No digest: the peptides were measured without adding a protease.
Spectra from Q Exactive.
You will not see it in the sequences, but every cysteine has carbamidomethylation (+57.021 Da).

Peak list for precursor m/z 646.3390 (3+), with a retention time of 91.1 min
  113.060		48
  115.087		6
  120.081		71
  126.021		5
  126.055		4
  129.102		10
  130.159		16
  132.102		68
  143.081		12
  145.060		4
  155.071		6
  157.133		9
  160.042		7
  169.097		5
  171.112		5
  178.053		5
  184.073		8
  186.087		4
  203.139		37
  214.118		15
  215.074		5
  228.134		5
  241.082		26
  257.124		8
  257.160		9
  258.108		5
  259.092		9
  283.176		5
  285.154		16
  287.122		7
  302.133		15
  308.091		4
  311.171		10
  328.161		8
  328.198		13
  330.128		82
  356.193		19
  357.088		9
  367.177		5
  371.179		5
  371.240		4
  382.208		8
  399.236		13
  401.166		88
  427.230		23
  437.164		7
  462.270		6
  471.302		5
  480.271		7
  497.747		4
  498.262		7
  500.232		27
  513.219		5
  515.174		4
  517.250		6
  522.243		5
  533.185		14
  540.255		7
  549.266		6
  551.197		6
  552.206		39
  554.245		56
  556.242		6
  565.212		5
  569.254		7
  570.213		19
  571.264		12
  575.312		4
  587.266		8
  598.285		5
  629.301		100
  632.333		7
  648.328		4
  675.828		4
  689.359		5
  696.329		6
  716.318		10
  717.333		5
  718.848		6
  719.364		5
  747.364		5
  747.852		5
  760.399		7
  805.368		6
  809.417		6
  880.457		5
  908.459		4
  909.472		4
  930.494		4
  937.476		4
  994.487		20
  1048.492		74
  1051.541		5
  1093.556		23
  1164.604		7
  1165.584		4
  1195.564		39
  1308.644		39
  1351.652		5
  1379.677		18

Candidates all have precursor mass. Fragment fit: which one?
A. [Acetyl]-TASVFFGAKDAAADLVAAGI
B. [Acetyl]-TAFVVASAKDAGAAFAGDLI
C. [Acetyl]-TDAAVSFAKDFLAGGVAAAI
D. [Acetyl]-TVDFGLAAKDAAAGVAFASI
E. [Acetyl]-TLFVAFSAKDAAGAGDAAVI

Answer: C
A count of matched b and y ions gives 2 for A, 2 for B, 15 for C, 1 for D and 1 for E.

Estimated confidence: 0.99
Identified fragments: 401.17 b4 | 330.13 b3 | 1048.49 b10 | 120.08 imm(F) | 132.10 y1 | 1195.56 b11 | 1308.64 b12 | 203.14 y2 | 500.23 b5 | 241.08 b2-H2O | 1379.68 b13 | 285.15 int. AGGV | 214.12 int. GGV | 302.13 a3 | 143.08 int. AA | 716.32 b7-H2O | 259.09 b2 | 587.27 b6 | 569.25 b6-H2O | 718.85 b14^2 | 115.09 int. AA-CO | 805.37 b8 | 747.36 b15^2 | 598.29 b11^2 | 228.13 int. GVA | 171.11 int. AV | 258.11 int. DAA | 186.09 int. AGG